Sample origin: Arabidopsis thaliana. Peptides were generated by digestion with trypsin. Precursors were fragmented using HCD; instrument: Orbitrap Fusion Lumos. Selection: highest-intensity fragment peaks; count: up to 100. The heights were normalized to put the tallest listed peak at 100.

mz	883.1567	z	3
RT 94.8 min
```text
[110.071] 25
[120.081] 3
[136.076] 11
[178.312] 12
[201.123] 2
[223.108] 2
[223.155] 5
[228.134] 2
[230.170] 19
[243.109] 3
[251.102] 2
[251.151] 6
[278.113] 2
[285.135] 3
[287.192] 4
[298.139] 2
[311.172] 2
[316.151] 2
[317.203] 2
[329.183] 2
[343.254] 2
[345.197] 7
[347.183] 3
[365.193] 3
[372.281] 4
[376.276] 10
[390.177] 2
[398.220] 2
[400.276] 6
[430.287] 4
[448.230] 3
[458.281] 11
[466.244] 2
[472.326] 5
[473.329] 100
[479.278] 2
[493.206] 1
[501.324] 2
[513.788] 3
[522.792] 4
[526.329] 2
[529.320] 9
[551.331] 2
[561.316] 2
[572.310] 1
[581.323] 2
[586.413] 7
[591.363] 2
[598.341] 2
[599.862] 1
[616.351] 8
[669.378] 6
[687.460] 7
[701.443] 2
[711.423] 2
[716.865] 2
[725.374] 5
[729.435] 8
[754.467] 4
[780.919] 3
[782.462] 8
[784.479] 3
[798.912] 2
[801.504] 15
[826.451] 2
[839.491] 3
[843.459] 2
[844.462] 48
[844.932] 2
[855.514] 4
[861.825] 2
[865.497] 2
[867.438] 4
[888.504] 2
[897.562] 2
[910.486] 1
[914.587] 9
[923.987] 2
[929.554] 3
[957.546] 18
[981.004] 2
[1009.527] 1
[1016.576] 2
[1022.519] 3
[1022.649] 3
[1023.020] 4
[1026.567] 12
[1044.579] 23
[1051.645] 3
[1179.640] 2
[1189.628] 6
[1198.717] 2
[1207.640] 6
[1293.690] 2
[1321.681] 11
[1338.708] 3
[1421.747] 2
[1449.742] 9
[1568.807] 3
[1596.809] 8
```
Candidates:
1. (+229.16)-GIESLDLSYNQFHLNTIPK(+229.16): 99%
PTMs: a TMT 6/10/11-plex tag on the N-terminus and a TMT 6/10/11-plex tag on K19 | Chemical formula: C115[13C]8H193N27[15N]2O35 | Theoretical neutral mass: 2646.4423 Da | Explained intensity: 79% | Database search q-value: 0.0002 | Observed mass: 2646.448 Da | Order not fixed by the main ion series: none
Fragment matches:
mz,ion
110.071,imm(H)
120.081,imm(F)
136.076,imm(Y)
201.123,SL internal
223.108,SY-CO internal
223.155,HL-CO internal
228.134,LN internal
230.170,intact tag
243.109,NQ internal
251.102,SY internal
251.151,HL internal
278.113,YN internal
285.135,FH internal
287.192,b1
298.139,SLD-H2O internal
311.172,LNT-H2O internal
316.151,SLD internal
329.183,LNT internal
365.193,HLN internal
372.281,a2
376.276,y1
390.177,NQF internal
398.220,FHL internal
400.276,b2
466.244,HLNT internal
473.329,y2
493.206,SYNQ internal
501.324,a3
526.329,y7^2+
529.320,b3
586.413,y3
598.341,b4-H2O
599.862,y8^2+
616.351,b4
687.460,y4
701.443,a5
711.423,b5-H2O
729.435,b5
784.479,y5-NH3
801.504,y5
826.451,b6-H2O
844.462,b6
867.438,b13^2+
897.562,y6-NH3
914.587,y6
923.987,b14^2+
929.554,a7
957.546,b7
981.004,b15^2+
1022.519,b16-H2O^2+
1023.020,b16-NH3^2+
1026.567,b8-H2O
1044.579,b8
1051.645,y7
1179.640,a9
1189.628,b9-H2O
1198.717,y8
1207.640,b9
1293.690,a10
1321.681,b10
1421.747,a11
1449.742,b11
1596.809,b12